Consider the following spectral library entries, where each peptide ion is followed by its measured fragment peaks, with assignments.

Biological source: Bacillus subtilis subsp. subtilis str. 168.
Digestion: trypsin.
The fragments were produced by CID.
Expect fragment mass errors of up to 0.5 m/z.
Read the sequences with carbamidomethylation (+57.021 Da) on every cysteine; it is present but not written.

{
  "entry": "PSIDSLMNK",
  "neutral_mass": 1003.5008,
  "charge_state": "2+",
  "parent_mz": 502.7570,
  "ms2": [
  {"mz": 918.60, "y": 3},
  {"mz": 917.50, "y": 9},
  {"mz": 908.51, "y": 20, "label": "y8 isotope"},
  {"mz": 907.50, "y": 52, "label": "y8"},
  {"mz": 892.53, "y": 3},
  {"mz": 890.56, "y": 4},
  {"mz": 889.60, "y": 6},
  {"mz": 875.48, "y": 4},
  {"mz": 859.47, "y": 8},
  {"mz": 858.47, "y": 5},
  {"mz": 857.70, "y": 5},
  {"mz": 856.57, "y": 9},
  {"mz": 841.44, "y": 6, "label": "b8-NH3"},
  {"mz": 821.48, "y": 24, "label": "y7 isotope"},
  {"mz": 820.48, "y": 72, "label": "y7"},
  {"mz": 803.53, "y": 6},
  {"mz": 765.10, "y": 3},
  {"mz": 764.42, "y": 57},
  {"mz": 760.48, "y": 3},
  {"mz": 758.65, "y": 3},
  {"mz": 757.50, "y": 13},
  {"mz": 744.40, "y": 6, "label": "b7"},
  {"mz": 726.40, "y": 4, "label": "b7-H2O"},
  {"mz": 717.50, "y": 3},
  {"mz": 708.40, "y": 20, "label": "y6 isotope"},
  {"mz": 707.37, "y": 74, "label": "y6"},
  {"mz": 690.51, "y": 3},
  {"mz": 689.11, "y": 9},
  {"mz": 674.50, "y": 3},
  {"mz": 668.35, "y": 4},
  {"mz": 661.54, "y": 4},
  {"mz": 660.76, "y": 6},
  {"mz": 658.42, "y": 5},
  {"mz": 640.42, "y": 4},
  {"mz": 639.01, "y": 3},
  {"mz": 635.42, "y": 11},
  {"mz": 632.50, "y": 3},
  {"mz": 631.43, "y": 3},
  {"mz": 613.27, "y": 8, "label": "b6"},
  {"mz": 607.60, "y": 3},
  {"mz": 595.34, "y": 6, "label": "b6-H2O"},
  {"mz": 593.30, "y": 11, "label": "y5 isotope"},
  {"mz": 592.32, "y": 41, "label": "y5"},
  {"mz": 585.18, "y": 3},
  {"mz": 577.04, "y": 3},
  {"mz": 551.57, "y": 3},
  {"mz": 546.42, "y": 3},
  {"mz": 538.14, "y": 3},
  {"mz": 531.15, "y": 3},
  {"mz": 522.26, "y": 9},
  {"mz": 516.35, "y": 6},
  {"mz": 494.80, "y": 9},
  {"mz": 493.99, "y": 45, "label": "prec-H2O++"},
  {"mz": 492.96, "y": 13},
  {"mz": 491.52, "y": 4},
  {"mz": 486.27, "y": 4},
  {"mz": 485.47, "y": 8},
  {"mz": 484.49, "y": 14},
  {"mz": 483.27, "y": 3},
  {"mz": 482.26, "y": 4, "label": "b5-H2O"},
  {"mz": 481.06, "y": 3},
  {"mz": 458.29, "y": 4},
  {"mz": 447.05, "y": 6},
  {"mz": 446.07, "y": 4},
  {"mz": 445.24, "y": 4},
  {"mz": 439.34, "y": 6},
  {"mz": 437.59, "y": 5},
  {"mz": 436.23, "y": 3},
  {"mz": 429.34, "y": 3},
  {"mz": 428.66, "y": 3},
  {"mz": 414.28, "y": 6, "label": "b4 isotope"},
  {"mz": 413.22, "y": 31, "label": "b4"},
  {"mz": 395.28, "y": 4, "label": "b4-H2O"},
  {"mz": 392.17, "y": 12, "label": "y3"},
  {"mz": 388.18, "y": 100},
  {"mz": 385.31, "y": 9},
  {"mz": 379.48, "y": 3},
  {"mz": 375.16, "y": 5, "label": "y3-NH3"},
  {"mz": 371.12, "y": 9},
  {"mz": 360.28, "y": 5},
  {"mz": 357.23, "y": 5},
  {"mz": 353.02, "y": 6},
  {"mz": 346.28, "y": 3},
  {"mz": 325.27, "y": 3},
  {"mz": 324.22, "y": 8},
  {"mz": 316.18, "y": 4},
  {"mz": 298.18, "y": 5, "label": "b3"},
  {"mz": 280.16, "y": 10, "label": "b3-H2O"},
  {"mz": 275.16, "y": 19},
  {"mz": 274.18, "y": 5},
  {"mz": 261.14, "y": 8, "label": "y2"},
  {"mz": 247.16, "y": 9},
  {"mz": 246.21, "y": 5},
  {"mz": 244.13, "y": 4, "label": "y2-NH3"},
  {"mz": 242.12, "y": 15},
  {"mz": 226.09, "y": 8},
  {"mz": 225.04, "y": 5},
  {"mz": 185.05, "y": 22, "label": "b2"},
  {"mz": 167.00, "y": 6, "label": "b2-H2O"},
  {"mz": 157.15, "y": 7, "label": "a2"}
]
}
Assignment confidence: 0.99

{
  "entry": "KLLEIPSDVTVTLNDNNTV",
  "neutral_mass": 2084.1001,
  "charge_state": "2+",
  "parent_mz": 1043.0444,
  "ms2": [
  {"mz": 1602.87, "y": 5, "label": "y15 isotope"},
  {"mz": 1601.91, "y": 6, "label": "y15"},
  {"mz": 1525.00, "y": 10, "label": "b14 isotope"},
  {"mz": 1523.87, "y": 9, "label": "b14"},
  {"mz": 1489.88, "y": 33, "label": "y14 isotope"},
  {"mz": 1488.79, "y": 56, "label": "y14"},
  {"mz": 1471.79, "y": 8, "label": "y14-NH3"},
  {"mz": 1470.95, "y": 7},
  {"mz": 1411.02, "y": 15, "label": "b13 isotope"},
  {"mz": 1409.91, "y": 30, "label": "b13"},
  {"mz": 1348.41, "y": 5},
  {"mz": 1325.35, "y": 8},
  {"mz": 1320.13, "y": 5},
  {"mz": 1313.27, "y": 4},
  {"mz": 1307.59, "y": 4},
  {"mz": 1305.90, "y": 5},
  {"mz": 1297.90, "y": 11, "label": "b12 isotope"},
  {"mz": 1296.82, "y": 16, "label": "b12"},
  {"mz": 1278.89, "y": 6},
  {"mz": 1270.84, "y": 5},
  {"mz": 1268.78, "y": 5, "label": "a12"},
  {"mz": 1267.68, "y": 5},
  {"mz": 1252.10, "y": 5},
  {"mz": 1196.77, "y": 55, "label": "b11 isotope"},
  {"mz": 1195.73, "y": 100, "label": "b11"},
  {"mz": 1190.67, "y": 7, "label": "y11 isotope"},
  {"mz": 1189.66, "y": 8, "label": "y11"},
  {"mz": 1185.97, "y": 7},
  {"mz": 1177.81, "y": 9, "label": "b11-H2O"},
  {"mz": 1155.84, "y": 5},
  {"mz": 1150.66, "y": 4},
  {"mz": 1137.85, "y": 5},
  {"mz": 1125.04, "y": 6},
  {"mz": 1118.63, "y": 5},
  {"mz": 1113.23, "y": 5},
  {"mz": 1097.71, "y": 6, "label": "b10 isotope"},
  {"mz": 1096.78, "y": 15, "label": "b10"},
  {"mz": 1095.90, "y": 5},
  {"mz": 1090.54, "y": 15, "label": "y10"},
  {"mz": 1032.30, "y": 6},
  {"mz": 1028.85, "y": 6},
  {"mz": 1026.66, "y": 10},
  {"mz": 1025.78, "y": 30},
  {"mz": 1024.73, "y": 12},
  {"mz": 1021.47, "y": 10},
  {"mz": 1020.42, "y": 4},
  {"mz": 1014.51, "y": 5},
  {"mz": 1011.25, "y": 6},
  {"mz": 1008.69, "y": 4},
  {"mz": 998.48, "y": 7},
  {"mz": 996.65, "y": 11, "label": "b9 isotope"},
  {"mz": 995.59, "y": 31, "label": "b9"},
  {"mz": 989.50, "y": 9, "label": "y9"},
  {"mz": 986.73, "y": 5},
  {"mz": 985.64, "y": 4},
  {"mz": 984.76, "y": 16, "label": "b18++"},
  {"mz": 983.60, "y": 8},
  {"mz": 977.07, "y": 6},
  {"mz": 975.86, "y": 14},
  {"mz": 973.41, "y": 6},
  {"mz": 970.45, "y": 4},
  {"mz": 958.00, "y": 7},
  {"mz": 953.68, "y": 5},
  {"mz": 952.71, "y": 5},
  {"mz": 945.80, "y": 5},
  {"mz": 935.28, "y": 4},
  {"mz": 934.28, "y": 5},
  {"mz": 931.57, "y": 5},
  {"mz": 930.74, "y": 6},
  {"mz": 927.53, "y": 4},
  {"mz": 925.54, "y": 5},
  {"mz": 922.57, "y": 5},
  {"mz": 913.52, "y": 6},
  {"mz": 911.30, "y": 5},
  {"mz": 907.31, "y": 5},
  {"mz": 906.14, "y": 5},
  {"mz": 902.87, "y": 5},
  {"mz": 900.83, "y": 4},
  {"mz": 896.71, "y": 10, "label": "b8"},
  {"mz": 891.51, "y": 15, "label": "y8 isotope"},
  {"mz": 890.44, "y": 54, "label": "y8"},
  {"mz": 884.53, "y": 6},
  {"mz": 873.42, "y": 16, "label": "y8-NH3"},
  {"mz": 872.61, "y": 10},
  {"mz": 855.53, "y": 6},
  {"mz": 817.27, "y": 8},
  {"mz": 789.43, "y": 8, "label": "y7"},
  {"mz": 773.37, "y": 6},
  {"mz": 772.56, "y": 5},
  {"mz": 756.43, "y": 7},
  {"mz": 698.37, "y": 5},
  {"mz": 682.59, "y": 5},
  {"mz": 676.34, "y": 11, "label": "y6"},
  {"mz": 656.38, "y": 4},
  {"mz": 598.51, "y": 7, "label": "b5 isotope"},
  {"mz": 597.47, "y": 38, "label": "b5"},
  {"mz": 579.40, "y": 5, "label": "b5-H2O"},
  {"mz": 559.32, "y": 7},
  {"mz": 484.36, "y": 5, "label": "b4"},
  {"mz": 466.38, "y": 4, "label": "b4-H2O"}
]
}
Assignment confidence: 0.99